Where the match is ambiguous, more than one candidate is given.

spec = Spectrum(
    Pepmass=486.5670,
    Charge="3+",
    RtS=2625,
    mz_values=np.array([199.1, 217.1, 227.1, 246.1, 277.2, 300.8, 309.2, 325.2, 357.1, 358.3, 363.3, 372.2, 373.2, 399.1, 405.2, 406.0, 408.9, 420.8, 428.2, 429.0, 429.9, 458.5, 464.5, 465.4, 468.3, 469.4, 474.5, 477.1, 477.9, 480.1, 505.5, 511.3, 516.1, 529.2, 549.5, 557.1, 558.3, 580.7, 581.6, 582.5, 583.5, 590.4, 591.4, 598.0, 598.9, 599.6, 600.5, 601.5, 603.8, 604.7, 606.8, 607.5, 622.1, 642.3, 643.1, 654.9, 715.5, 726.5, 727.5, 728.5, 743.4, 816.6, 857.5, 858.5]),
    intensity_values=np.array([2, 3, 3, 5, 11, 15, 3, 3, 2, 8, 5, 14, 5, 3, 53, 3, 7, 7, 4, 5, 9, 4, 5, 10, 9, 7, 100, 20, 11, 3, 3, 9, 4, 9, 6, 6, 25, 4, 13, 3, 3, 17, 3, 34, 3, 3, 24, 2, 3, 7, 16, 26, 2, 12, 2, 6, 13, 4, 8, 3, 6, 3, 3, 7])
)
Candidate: MNPGELTDPEINK
Chance of being right: 0.99
Modified residues: none
Molecular formula: C61H100N16O23S
Calculated monoisotopic mass: 1456.6868 Da
Bonds covered: 6 of 12
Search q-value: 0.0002
Matched peaks:
246.1  b2
300.8  y5++
325.2  b3-H2O
358.3  y6++
372.2  b7++ or a4
408.9  y7++
429.9  b8++
465.4  y8++
511.3  b5-H2O
529.2  b5
558.3  y10++
590.4  b11-H2O++
598.0  y11-H2O++
600.5  y5
601.5  y5 13C
606.8  y11++
642.3  b6
643.1  b6 13C
715.5  y6
743.4  b7
816.6  y7
858.5  b8

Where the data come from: The specimen is from Clostridioides difficile 630. Sample details: strain: 630Δerm; material: cells; extract: cytosolic protein fraction; medium: brain heart infusion (BHI) complex medium; time: late exponential phase; internal standard: 15N-labelled cells grown on 15N-CDCM. Proteolysis: trypsin. These are CID spectra acquired on LTQ Orbitrap Velos. Fragments were measured at unit resolution, so match them within 0.5 m/z.